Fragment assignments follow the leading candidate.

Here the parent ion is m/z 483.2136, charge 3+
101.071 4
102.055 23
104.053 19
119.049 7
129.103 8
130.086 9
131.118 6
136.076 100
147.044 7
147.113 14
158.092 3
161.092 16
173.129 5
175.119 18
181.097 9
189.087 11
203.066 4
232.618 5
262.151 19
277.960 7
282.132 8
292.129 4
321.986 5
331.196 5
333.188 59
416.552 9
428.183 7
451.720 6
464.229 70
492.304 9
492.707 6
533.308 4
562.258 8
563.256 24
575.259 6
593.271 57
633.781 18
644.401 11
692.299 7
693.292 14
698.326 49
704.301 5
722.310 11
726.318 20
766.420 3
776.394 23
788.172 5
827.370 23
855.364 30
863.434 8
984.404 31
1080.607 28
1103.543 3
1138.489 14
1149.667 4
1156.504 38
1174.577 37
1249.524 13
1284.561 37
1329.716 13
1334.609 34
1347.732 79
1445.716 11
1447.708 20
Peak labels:
175.12 → y1
262.15 → y2
333.19 → y3
464.23 → y4
232.62 → y4(2+)
593.27 → y5
722.31 → y6
1156.50 → y9
1284.56 → y10
292.13 → b2
563.26 → b4
282.13 → b4(2+)
726.32 → b5
855.36 → b6
428.18 → b6(2+)
984.40 → b7
492.71 → b7(2+)
158.09 → y1-NH3
575.26 → y5-H2O
704.30 → y6-H2O
1138.49 → y9-H2O
633.78 → y10-H2O(2+)
698.33 → a5
827.37 → a6
101.07 → Q immonium
102.06 → E immonium
104.05 → M immonium
136.08 → Y immonium
Sequences that fit:
#1 YQRDYEEMASR 0.99
Modifications: none
Chemical formula: C60H90N18O22S
Cleavages seen: 9 of 10
Protein: Protein PML (PML, P29590)
Residues: 305-315
Order taken from the database: R3-D4

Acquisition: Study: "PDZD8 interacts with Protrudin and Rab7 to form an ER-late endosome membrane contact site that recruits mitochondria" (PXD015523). This one is from Homo sapiens. Recorded for this sample: strain: HCT116; material: cells; treatment: DSP crosslinking; extract: immunoprecipitation, on-bead tryptic digest. The proteins had been digested by trypsin. Data acquired on Q Exactive Plus. The software merged each recognised isotope cluster into one peak at charge 1.